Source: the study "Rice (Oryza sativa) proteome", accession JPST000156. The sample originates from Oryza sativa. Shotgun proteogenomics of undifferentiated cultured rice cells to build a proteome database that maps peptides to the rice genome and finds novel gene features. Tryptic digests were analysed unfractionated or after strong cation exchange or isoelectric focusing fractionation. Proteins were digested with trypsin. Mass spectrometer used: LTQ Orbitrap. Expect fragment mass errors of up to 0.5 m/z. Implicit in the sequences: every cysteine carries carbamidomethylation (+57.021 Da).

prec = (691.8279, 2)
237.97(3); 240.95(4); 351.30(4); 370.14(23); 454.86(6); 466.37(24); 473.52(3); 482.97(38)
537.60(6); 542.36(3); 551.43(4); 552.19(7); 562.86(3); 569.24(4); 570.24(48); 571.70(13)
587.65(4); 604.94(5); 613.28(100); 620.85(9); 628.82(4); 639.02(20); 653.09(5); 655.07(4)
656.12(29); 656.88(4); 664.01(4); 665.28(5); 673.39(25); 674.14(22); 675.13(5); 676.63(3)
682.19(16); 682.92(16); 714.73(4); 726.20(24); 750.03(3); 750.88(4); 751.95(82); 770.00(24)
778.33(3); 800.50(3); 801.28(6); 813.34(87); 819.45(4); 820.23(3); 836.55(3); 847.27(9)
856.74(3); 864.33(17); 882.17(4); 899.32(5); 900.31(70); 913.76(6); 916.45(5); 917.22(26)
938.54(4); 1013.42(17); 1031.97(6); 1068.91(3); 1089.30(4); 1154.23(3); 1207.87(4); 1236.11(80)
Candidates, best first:
- [Gln->pyro-Glu]-QEELSSIFDGFK (prob. 0.99)
Modifications: cyclisation to pyroglutamate on the N-terminus
Monoisotopic mass: 1381.6402 Da
Explained intensity: 53%
Backbone bonds with an ion: 8 of 11
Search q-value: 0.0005
Residues the ladder does not order: Q1-E2, D9-G10, F11-K12
Fragment matches: 240.95 (b(2)) | 370.14 (b(3)) | 482.97 (b(4)) | 552.19 (b(5)-H2O) | 570.24 (b(5)) | 571.70 (y(10)++) | 613.28 (y(5)) | 639.02 (b(6)-H2O) | 682.92 (precursor-H2O++) | 726.20 (y(6)) | 770.00 (b(7)) | 813.34 (y(7)) | 899.32 (b(8)-H2O) | 900.31 (y(8)) | 917.22 (b(8)) | 1013.42 (y(9)) | 1089.30 (b(10))